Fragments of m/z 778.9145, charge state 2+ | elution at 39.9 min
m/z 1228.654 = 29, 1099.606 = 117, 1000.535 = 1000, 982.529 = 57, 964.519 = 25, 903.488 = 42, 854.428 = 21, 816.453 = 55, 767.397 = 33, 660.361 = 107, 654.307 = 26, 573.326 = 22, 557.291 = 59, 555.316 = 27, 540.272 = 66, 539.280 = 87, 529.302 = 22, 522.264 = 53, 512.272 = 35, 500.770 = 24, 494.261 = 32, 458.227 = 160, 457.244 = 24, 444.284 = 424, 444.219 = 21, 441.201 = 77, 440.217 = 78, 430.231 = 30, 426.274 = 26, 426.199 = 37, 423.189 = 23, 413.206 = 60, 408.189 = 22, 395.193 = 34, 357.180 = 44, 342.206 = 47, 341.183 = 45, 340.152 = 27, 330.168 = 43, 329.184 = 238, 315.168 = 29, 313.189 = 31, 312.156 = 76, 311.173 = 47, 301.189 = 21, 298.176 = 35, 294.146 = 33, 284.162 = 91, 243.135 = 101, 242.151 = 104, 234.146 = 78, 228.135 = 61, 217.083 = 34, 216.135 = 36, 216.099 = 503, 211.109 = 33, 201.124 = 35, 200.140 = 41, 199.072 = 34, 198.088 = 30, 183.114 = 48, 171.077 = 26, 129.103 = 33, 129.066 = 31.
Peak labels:
| m/z | ion |
|---|---|
| 234.146 | y2 +SK |
| 444.284 | y4 +PI |
| 573.326 | y5 +E |
| 660.361 | y6 +S |
| 816.453 | y8 +GV |
| 903.488 | y9 +S |
| 1000.535 | y10 +P |
| 500.770 | y10^2 |
| 1099.606 | y11 +V |
| 1228.654 | y12 +Q(deam) |
| 216.099 | b2 +TN |
| 329.184 | b3 +L |
| 458.227 | b4 +Q(deam) |
| 557.291 | b5 +V |
| 129.103 | y1-H2O |
| 216.135 | y2-H2O |
| 426.274 | y4-H2O |
| 555.316 | y5-H2O |
| 982.529 | y10-H2O |
| 198.088 | b2-H2O |
| 199.072 | b2-NH3 |
| 311.173 | b3-H2O |
| 312.156 | b3-NH3 |
| 440.217 | b4-H2O |
| 441.201 | b4-NH3 |
| 539.280 | b5-H2O |
| 540.272 | b5-NH3 |
| 301.189 | a3 |
| 430.231 | a4 |
| 529.302 | a5 |
| 183.114 | internal IS-H2O |
| 200.140 | internal NL-CO |
| 201.124 | internal IS |
| 217.083 | internal SE |
| 228.135 | internal NL |
| 243.135 | internal LQ(deam) |
| 284.162 | internal VPS |
| 298.176 | internal PIS |
| 341.183 | internal VPSG |
| 342.206 | internal LQ(deam)V |
| 357.180 | internal NLQ(deam) |
| 413.206 | internal Q(deam)VPS |
Leading candidate: TNLQ(deam)VPSGVSEPISK
ID confidence: firm
Modified residues: deamidation on Q4 | Elemental formula: C67H113N17O25 | Calculated monoisotopic mass: 1555.8094 Da | Precursor mass error: +3.3 ppm | Explained intensity: 85% | Backbone bonds with an ion: 10 of 14 | Organism: Homo sapiens

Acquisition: This sample is of Homo sapiens origin. Proteolysis was carried out with trypsin. MS/MS fragmentation: HCD.